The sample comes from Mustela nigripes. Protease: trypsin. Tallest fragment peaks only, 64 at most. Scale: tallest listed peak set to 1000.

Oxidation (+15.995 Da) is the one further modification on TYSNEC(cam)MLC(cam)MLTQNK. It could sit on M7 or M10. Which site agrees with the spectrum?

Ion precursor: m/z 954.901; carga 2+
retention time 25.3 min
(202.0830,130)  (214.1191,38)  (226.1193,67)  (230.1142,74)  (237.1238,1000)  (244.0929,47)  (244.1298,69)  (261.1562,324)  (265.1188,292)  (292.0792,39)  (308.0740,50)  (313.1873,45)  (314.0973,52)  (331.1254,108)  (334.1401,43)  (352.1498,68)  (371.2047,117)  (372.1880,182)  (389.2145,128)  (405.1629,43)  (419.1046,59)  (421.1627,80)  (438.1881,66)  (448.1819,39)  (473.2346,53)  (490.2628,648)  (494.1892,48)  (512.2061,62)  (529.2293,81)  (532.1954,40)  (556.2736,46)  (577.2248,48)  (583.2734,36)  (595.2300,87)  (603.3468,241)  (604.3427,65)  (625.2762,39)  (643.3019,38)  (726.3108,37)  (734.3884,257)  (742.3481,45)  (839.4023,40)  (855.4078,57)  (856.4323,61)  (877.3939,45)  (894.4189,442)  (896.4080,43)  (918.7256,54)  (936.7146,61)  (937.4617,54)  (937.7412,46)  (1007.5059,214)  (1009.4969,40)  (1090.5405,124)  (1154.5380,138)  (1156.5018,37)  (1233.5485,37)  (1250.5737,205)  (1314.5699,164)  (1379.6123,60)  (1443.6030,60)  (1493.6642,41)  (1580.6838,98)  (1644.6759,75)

The modified residue is M7: TYSNEC(cam)M(ox)LC(cam)MLTQNK. Judged by y6 at 734.3884, y7 at 894.4189 and y8 at 1007.5059, the fit is to M7 and not to M10.

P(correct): 0.99
Peak identities: [(237.1238, "a2"), (490.2628, "y4"), (894.4189, "y7"), (261.1562, "y2"), (265.1188, "b2"), (734.3884, "y6"), (603.3468, "y5"), (1007.5059, "y8"), (1250.5737, "y10-CH4SO"), (372.1880, "y3-NH3"), (1314.5699, "y10"), (1154.5380, "y9"), (202.0830, "internal-SN"), (389.2145, "y3"), (1090.5405, "y9-CH4SO"), (371.2047, "y3-H2O"), (331.1254, "internal-SNE"), (1580.6838, "y13-CH4SO"), (1644.6759, "y13"), (230.1142, "internal-TQ"), (244.1298, "y2-NH3"), (352.1498, "b3"), (1379.6123, "y11-CH4SO"), (1443.6030, "y11"), (473.2346, "y4-NH3"), (308.0740, "internal-C(cam)M(ox)"), (577.2248, "b5-H2O"), (494.1892, "internal-YSNE"), (244.0929, "internal-NE"), (877.3939, "y7-NH3"), (334.1401, "b3-H2O"), (405.1629, "internal-LC(cam)M"), (1493.6642, "y12-CH4SO"), (292.0792, "internal-C(cam)M"), (448.1819, "b4-H2O")]